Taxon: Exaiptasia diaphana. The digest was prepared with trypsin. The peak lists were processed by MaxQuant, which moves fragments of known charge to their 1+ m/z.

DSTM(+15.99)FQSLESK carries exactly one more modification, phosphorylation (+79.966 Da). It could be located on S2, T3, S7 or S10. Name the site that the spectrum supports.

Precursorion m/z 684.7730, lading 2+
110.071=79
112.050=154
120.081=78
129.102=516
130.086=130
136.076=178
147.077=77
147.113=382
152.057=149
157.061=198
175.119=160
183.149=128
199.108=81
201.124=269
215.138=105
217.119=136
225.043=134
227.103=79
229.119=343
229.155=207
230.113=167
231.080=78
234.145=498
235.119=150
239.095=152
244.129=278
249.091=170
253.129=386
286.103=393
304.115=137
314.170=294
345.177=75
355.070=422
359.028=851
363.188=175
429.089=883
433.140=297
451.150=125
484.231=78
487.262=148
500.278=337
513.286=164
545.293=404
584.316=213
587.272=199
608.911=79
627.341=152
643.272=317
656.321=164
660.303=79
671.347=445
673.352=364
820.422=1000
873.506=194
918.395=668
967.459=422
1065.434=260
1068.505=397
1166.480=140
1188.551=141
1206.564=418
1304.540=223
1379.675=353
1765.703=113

Localized to S7: DSTM(+15.99)FQS(+79.97)LESK. Checked against y2 at 234.145 and y3 at 363.188: S7 fits, no fit for S10. There is a fit between y5 at 643.272, y7 at 918.395 and y8 at 1065.434 and S7, and none between y5 at 643.272, y7 at 918.395 and y8 at 1065.434 and T3. S7, not S2, is consistent with y5 at 643.272, y7 at 918.395 and y8 at 1065.434.

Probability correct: 99%
Marked peaks: 820.422: y7-H3PO4; 918.395: y7; 129.102: y1-H2O; 234.145: y2; 967.459: y8-H3PO4; 545.293: y5-H3PO4; 1068.505: y9-H3PO4; 286.103: b3-H2O; 147.113: y1; 673.352: y6-H3PO4; 643.272: y5; 433.140: b4-H2O; 1065.434: y8; 363.188: y3; 1166.480: y9; 304.115: b3; 217.119: y2-NH3; 130.086: y1-NH3; 451.150: b4; 120.081: imm F; 484.231: y8-H3PO4 2+; 345.177: y3-H2O